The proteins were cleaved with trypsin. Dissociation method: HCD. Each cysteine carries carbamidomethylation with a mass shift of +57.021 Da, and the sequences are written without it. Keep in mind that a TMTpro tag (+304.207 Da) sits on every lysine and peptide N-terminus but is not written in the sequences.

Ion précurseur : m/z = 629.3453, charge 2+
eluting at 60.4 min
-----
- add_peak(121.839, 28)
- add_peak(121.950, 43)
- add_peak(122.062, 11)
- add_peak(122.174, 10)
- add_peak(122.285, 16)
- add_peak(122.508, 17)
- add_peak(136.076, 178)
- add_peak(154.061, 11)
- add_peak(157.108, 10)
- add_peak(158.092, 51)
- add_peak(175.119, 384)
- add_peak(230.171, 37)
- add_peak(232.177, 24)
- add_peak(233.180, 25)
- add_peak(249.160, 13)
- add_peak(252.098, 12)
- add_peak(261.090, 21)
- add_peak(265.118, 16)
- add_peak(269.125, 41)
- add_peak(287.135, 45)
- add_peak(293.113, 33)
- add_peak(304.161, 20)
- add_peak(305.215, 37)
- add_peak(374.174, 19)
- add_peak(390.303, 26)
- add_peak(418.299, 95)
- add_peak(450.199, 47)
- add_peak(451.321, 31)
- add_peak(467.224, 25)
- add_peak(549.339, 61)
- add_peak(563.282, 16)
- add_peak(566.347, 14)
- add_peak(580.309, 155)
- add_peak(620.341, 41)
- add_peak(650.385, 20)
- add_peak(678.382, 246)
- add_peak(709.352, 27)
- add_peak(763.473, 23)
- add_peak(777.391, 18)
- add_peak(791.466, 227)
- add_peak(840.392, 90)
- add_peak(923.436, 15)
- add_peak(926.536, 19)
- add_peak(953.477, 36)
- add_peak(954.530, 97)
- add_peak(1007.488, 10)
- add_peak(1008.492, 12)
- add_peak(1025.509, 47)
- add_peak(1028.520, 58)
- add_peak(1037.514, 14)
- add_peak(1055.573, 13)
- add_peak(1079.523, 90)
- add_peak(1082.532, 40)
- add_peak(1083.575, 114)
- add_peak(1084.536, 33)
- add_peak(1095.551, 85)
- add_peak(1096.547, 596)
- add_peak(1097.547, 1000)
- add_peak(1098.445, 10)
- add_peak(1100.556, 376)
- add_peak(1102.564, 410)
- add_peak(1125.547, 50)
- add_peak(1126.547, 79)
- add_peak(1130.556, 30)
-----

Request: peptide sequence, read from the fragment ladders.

In neutral form, the 2+ precursor at m/z 629.3453 has a mass of 1256.676 Da.

Take water plus a proton (19.018) as the start and read the y series from the C-terminus:
y1 175.119: +156.101 = R
y2 304.161: +129.042 = E
y3 467.224: +163.063 = Y
y4 580.309: +113.085 = L/I
y5 709.352: +129.043 = E
y6 840.392: +131.040 = M
Whole peptide (MH+) minus the last y ion: 417.29 = L/I with the terminal +304.21

b ladder (N-terminus first), start = proton (1.007):
b1 418.299: +417.292 = L/I with the terminal +304.21
b2 549.339: +131.040 = M
b3 678.382: +129.043 = E
b4 791.466: +113.084 = L/I
b5 954.530: +163.064 = Y
b6 1083.575: +129.045 = E
From the end of the b ladder to the whole peptide (MH+, less water): 156.10 = R

matched_peptide = LMELYER; calculated_mass = 1256.676 Da. Note that the steps do not separate L from I.

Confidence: 0.99
Peak annotations:
175.119 y1
304.161 y2
467.224 y3
580.309 y4
709.352 y5
840.392 y6
418.299 b1
549.339 b2
678.382 b3
791.466 b4
954.530 b5
1083.575 b6
157.108 y1-18
158.092 y1-17
287.135 y2-17
450.199 y3-17
563.282 y4-17
390.303 a1
650.385 a3
763.473 a4
926.536 a5
1055.573 a6
620.341 precursor-18^2
374.174 int MEL
136.076 imm Y
305.215 cleaved tag